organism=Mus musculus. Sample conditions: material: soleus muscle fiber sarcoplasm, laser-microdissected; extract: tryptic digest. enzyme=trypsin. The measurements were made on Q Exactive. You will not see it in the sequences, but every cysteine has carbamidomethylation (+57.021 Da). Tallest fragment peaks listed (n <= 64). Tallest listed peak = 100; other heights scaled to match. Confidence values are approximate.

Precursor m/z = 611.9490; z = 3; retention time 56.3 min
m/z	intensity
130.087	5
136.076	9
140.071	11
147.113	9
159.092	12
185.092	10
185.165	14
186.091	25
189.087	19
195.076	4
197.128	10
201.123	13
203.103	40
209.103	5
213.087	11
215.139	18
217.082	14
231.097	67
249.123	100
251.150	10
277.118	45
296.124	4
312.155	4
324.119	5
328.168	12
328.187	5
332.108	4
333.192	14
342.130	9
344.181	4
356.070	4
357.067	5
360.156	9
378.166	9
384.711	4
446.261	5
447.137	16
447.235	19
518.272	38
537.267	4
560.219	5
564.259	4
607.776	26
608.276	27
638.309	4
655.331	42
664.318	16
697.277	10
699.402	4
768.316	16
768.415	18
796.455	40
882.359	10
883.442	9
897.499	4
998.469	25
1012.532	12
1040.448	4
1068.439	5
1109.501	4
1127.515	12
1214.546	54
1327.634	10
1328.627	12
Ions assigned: {"y1": 147.113, "y2": 333.192, "y3": 447.235, "y4": 518.272, "y5": 655.331, "y5²⁺": 328.168, "y6": 768.415, "y6²⁺": 384.711, "y7": 883.442, "y8": 998.469, "y9": 1127.515, "y9²⁺": 564.259, "y10": 1214.546, "y10²⁺": 607.776, "y11": 1327.634, "y11²⁺": 664.318, "b2": 277.118, "b3": 378.166, "y1-NH3": 130.087, "y5-NH3": 638.309, "y9-H2O": 1109.501, "b3-H2O": 360.156, "a2": 249.123, "int(SE-CO)": 189.087, "int(IS)": 201.123, "int(ET-CO)": 203.103, "int(HA)": 209.103, "int(ET-H2O)": 213.087, "int(SE)": 217.082, "int(ET)": 231.097, "int(IH)": 251.150, "int(SED)": 332.108, "int(TEI)": 344.181, "int(SEDD)": 447.137, "Imm-W": 159.092, "y10²⁺ isotope": 608.276, "y11 isotope": 1328.627}
Hits:
* FETEISEDDIHANWK (99%)
Mods: none
Monoisotopic mass: 1832.8217 Da
Explained intensity: 74%
Bonds covered: 13 of 14
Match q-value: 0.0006
From protein: Titin (Ttn, A2ASS6)
Protein's organism: Mus musculus
Observed mass: 1832.825 Da
Order taken from the database: F1-E2
Probably mixed in: VLDTPGPVADLK [z=2] - b3 328.187, y4 446.261, y7 699.402, y8 796.455, y9 897.499, y10 1012.532